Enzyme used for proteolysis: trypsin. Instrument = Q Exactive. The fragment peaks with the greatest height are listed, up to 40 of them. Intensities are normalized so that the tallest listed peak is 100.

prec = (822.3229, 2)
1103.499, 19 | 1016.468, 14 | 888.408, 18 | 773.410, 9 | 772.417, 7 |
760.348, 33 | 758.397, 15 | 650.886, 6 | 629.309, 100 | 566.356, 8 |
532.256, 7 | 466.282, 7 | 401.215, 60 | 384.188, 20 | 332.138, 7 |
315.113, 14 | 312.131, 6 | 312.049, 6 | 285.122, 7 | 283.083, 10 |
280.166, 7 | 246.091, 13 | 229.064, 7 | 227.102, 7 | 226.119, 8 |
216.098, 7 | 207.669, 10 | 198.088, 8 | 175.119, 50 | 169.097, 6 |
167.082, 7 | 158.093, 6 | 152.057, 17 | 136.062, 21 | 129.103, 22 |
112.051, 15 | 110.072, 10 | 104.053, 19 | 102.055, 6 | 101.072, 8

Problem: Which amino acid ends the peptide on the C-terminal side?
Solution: Arginine, i.e. R.

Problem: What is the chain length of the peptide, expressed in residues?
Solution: Residues: 13.

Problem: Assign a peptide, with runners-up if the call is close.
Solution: {"MNS(+79.97)QSQQMPMPER": "98%"}

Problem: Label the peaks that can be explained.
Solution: 101.072 -> immonium Q, 102.055 -> immonium E, 104.053 -> immonium M, 158.093 -> y1-NH3, 175.119 -> y1, 198.088 -> internal QS-H2O, 216.098 -> internal QS, 227.102 -> internal PE, 229.064 -> b2-NH3, 246.091 -> b2, 315.113 -> b3-H3PO4, 384.188 -> y3-NH3, 401.215 -> y3, 532.256 -> y4, 629.309 -> y5, 760.348 -> y6, 888.408 -> y7, 1016.468 -> y8, 1103.499 -> y9

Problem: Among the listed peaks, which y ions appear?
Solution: y1, y3, y4, y5, y6, y7, y8 and y9.

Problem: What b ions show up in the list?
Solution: b2.

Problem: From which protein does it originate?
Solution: Protein kinase Yak1 (prk-2, Q7SBT7), residues 233 to 245.

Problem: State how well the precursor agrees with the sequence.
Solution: Theory gives m/z 822.3224; the error is then +0.6 ppm.